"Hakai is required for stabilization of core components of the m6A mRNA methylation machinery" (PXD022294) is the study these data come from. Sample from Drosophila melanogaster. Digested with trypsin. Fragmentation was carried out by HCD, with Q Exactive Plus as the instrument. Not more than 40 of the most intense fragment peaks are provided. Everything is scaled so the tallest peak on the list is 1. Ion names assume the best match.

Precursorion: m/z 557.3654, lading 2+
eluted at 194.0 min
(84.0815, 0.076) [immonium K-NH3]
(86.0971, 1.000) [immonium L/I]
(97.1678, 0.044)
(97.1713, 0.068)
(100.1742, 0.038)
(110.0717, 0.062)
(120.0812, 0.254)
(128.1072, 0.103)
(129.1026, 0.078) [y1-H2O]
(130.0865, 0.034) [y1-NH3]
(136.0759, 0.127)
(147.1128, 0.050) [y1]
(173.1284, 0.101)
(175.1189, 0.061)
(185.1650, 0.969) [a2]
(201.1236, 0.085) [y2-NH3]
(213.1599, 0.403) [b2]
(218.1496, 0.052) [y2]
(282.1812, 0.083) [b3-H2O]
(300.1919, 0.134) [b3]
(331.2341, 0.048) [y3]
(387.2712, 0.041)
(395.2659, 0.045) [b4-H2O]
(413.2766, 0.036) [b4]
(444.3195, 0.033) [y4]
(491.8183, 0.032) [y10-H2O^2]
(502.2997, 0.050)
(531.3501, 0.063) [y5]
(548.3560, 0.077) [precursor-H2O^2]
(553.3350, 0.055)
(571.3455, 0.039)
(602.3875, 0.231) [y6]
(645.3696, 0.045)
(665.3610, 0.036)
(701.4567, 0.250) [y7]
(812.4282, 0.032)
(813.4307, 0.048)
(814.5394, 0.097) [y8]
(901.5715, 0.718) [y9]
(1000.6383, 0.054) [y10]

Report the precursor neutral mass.
Result 1112.716 Da; calc: (m/z − 1.00728) × 2.

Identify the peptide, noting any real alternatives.
IVSLVASLLAK
Confidence: 0.99
Other candidates: none found
Likely interfering peptide: AKVNVNDIFYDLVR [z=3] - y1 175.1189, y3 387.2712, y4 502.2997, y5 665.3610, y6 812.4282